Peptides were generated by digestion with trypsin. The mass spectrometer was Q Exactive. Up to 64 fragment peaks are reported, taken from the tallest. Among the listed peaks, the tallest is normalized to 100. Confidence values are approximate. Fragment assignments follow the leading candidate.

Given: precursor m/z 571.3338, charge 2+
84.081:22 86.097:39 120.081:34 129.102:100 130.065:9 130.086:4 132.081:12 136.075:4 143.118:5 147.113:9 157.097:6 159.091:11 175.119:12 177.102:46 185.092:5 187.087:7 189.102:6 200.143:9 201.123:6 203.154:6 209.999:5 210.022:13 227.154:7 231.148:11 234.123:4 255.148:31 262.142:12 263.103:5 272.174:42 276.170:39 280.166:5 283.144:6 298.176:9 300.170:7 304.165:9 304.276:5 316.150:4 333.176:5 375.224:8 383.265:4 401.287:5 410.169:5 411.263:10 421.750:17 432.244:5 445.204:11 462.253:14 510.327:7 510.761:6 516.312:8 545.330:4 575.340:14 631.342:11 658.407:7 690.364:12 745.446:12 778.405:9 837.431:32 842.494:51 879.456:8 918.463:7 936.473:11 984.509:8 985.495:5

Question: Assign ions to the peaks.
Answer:
147.113	y1
262.142	y2
333.176	y3
432.244	y4
545.330	y5
658.407	y6
745.446	y7
842.494	y8
421.750	y8++
300.170	b2
129.102	y1-H2O
130.086	y1-NH3
316.150	y3-NH3
272.174	a2
280.166	int LPS-H2O
298.176	int LPS
411.263	int LPSL
510.327	int PSLLV
84.081	immonium K-NH3
86.097	immonium L/I
159.091	immonium W

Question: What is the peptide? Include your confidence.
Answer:
1. WLPSLLVADK | 99%